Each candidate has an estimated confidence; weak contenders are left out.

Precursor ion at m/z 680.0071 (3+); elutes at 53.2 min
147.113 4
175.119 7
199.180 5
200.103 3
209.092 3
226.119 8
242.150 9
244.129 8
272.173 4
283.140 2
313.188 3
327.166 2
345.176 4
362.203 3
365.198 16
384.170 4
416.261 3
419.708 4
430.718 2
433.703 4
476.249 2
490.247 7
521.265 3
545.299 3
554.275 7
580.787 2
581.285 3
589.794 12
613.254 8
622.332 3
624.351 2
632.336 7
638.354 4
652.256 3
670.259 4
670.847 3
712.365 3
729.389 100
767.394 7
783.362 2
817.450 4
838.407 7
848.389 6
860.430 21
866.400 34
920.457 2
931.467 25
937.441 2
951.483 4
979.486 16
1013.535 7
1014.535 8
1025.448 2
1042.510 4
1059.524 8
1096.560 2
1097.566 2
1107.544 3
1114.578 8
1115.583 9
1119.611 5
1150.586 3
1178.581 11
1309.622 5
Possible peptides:
1. EDRPDGPVLQAMPSEQIR, 0.99
Precursor mass error: +2.2 ppm | Share of listed intensity explained: 72% | Source protein: Eukaryotic translation initiation factor 3 subunit A (100116055, A0A7M7GFH7) | Position in protein: 503-520 | Protein's organism: Nasonia vitripennis
Identified fragments:
y1+	175.119
internal QA	200.103
internal LQ	242.150
internal LQA	313.188
y6++	365.198
b7++	384.170
y3+	416.261
y7++	430.718
b8++	433.703
b9++	490.247
y9-H2O++	521.265
y4+	545.299
b10++	554.275
b11-H2O++	580.787
b11-NH3++	581.285
b11++	589.794
b5+	613.254
y5+	632.336
y6-NH3+	712.365
y6+	729.389
a8+	838.407
b8-H2O+	848.389
y7+	860.430
b8+	866.400
y8+	931.467
a9+	951.483
b9+	979.486
y9+	1059.524
b10+	1107.544
a11+	1150.586
b11+	1178.581
b12+	1309.622
Another precursor seems to contribute: DKTFVEYLNTK, charge 2, m/z 679.36; its peaks: y1+ 147.113, b2+ 244.129, b3+ 345.176, y3+ 362.203, y5+ 638.354, y6+ 767.394, y8+ 1013.535, y9+ 1114.578

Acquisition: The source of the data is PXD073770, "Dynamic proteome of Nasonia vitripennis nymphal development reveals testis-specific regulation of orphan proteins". Organism(s): Nasonia vitripennis. The protease here was trypsin. The instrument used was Q Exactive HF.